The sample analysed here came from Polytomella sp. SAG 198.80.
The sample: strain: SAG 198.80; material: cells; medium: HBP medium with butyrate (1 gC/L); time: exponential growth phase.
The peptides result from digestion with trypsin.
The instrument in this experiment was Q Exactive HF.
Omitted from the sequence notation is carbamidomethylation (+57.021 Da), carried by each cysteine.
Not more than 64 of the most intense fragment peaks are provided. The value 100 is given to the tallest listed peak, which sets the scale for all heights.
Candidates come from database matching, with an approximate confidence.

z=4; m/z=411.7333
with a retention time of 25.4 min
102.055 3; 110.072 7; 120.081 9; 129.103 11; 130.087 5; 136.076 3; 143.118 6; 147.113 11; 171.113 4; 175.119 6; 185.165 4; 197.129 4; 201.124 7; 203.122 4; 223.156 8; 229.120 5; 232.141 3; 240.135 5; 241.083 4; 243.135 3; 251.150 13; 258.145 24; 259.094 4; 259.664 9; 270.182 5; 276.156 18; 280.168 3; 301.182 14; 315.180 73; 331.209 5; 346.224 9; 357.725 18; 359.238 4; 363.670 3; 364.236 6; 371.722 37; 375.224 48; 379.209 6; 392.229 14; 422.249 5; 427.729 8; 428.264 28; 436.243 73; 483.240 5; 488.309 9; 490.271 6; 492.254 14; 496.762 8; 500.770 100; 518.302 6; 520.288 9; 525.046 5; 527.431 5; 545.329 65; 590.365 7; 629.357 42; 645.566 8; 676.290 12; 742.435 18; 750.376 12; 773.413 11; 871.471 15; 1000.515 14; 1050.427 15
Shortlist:
1. HILHQLEEVGLVEK (very high)
Formula: C74H122N20O22; Monoisotopic mass: 1642.9043 Da; Error: -0.1 ppm; Precursor neutral mass: 1642.904 Da; Stretches of unproven order: H1-I2, H4-Q5
Annotation: [(102.06, "immonium E"), (110.07, "immonium H"), (129.10, "y1-H2O"), (130.09, "y1-NH3"), (143.12, "internal GL-CO"), (147.11, "y1"), (171.11, "internal GL"), (201.12, "internal EV-CO"), (223.16, "a2"), (229.12, "internal EV"), (241.08, "internal EE-H2O"), (243.14, "internal LE"), (251.15, "b2"), (258.15, "y2-H2O"), (259.09, "internal EE"), (270.18, "internal VGL"), (276.16, "y2"), (315.18, "b5(2+)"), (346.22, "b3-H2O"), (364.24, "b3"), (371.72, "b6(2+)"), (375.22, "y3"), (379.21, "internal LHQ"), (427.73, "b7-NH3(2+)"), (436.24, "b7(2+)"), (488.31, "y4"), (492.25, "b8-NH3(2+)"), (500.77, "b8(2+)"), (545.33, "y5"), (629.36, "b5"), (742.44, "b6"), (871.47, "b7"), (1000.52, "b8")]